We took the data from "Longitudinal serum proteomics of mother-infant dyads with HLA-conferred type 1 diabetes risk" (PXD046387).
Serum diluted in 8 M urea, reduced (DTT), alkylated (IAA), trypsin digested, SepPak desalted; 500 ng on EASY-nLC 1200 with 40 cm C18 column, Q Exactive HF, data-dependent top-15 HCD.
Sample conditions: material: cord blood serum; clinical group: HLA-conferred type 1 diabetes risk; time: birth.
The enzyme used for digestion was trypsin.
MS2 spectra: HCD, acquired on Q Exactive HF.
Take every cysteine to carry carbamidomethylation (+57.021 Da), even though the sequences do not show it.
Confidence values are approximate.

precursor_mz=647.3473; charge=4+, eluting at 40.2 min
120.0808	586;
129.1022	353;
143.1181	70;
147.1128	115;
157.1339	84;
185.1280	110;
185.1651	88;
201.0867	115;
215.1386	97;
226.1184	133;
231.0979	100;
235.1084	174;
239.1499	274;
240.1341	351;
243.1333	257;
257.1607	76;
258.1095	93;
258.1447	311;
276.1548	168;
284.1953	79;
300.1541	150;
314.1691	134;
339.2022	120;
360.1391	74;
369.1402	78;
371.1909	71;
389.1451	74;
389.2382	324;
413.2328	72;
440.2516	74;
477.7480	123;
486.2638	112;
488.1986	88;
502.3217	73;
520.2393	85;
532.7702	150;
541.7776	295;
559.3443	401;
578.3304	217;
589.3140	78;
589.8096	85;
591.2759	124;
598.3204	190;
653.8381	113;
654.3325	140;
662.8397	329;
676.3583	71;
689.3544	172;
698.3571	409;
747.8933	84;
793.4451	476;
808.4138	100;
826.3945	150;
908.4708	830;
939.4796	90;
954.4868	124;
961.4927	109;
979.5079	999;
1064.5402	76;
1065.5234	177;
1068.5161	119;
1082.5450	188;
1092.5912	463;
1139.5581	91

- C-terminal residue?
  The residue is lysine (K).

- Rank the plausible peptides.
  - QKPQITEEQLEAVIADFSGLLEK - 0.99

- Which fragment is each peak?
  y1 +K = 147.11; y2 +E = 276.15; y3 +L = 389.24; y4 +L = 502.32; y5 +G = 559.34; y7 +FS = 793.45; y8 +D = 908.47; y9 +A = 979.51; y10 +I = 1092.59; b2 +QK = 257.16; b8 = 954.49; b8++ = 477.75; b9 +Q = 1082.55; b9++ = 541.78; b10++ +L = 598.32; b11++ +E = 662.84; b12++ +A = 698.36; b13++ +V = 747.89; y1-H2O = 129.10; y2-H2O = 258.14; y9-H2O = 961.49; b2-H2O = 239.15; b2-NH3 = 240.13; b2-H2O++ = 120.08; b5-NH3 = 578.33; b7-NH3 = 808.41; b9-H2O = 1064.54; b9-NH3 = 1065.52; b9-H2O++ = 532.77; b10-H2O++ = 589.31; b10-NH3++ = 589.81; b11-H2O++ = 653.84; b11-NH3++ = 654.33; b12-H2O++ = 689.35; int. IA-CO = 157.13; int. IA = 185.13; int. EA = 201.09; int. IT = 215.14; int. PQ = 226.12; int. TE = 231.10; int. FS = 235.11; int. LE = 243.13; int. EQ = 258.11; int. AVI = 284.20; int. EAV = 300.15; int. LEA = 314.17; int. PQI = 339.20; int. TEE = 360.14; int. EQL = 371.19; int. PQIT = 440.25; int. TEEQ = 488.20

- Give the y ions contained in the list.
  y1, y2, y3, y4, y5, y7, y8, y9 and y10.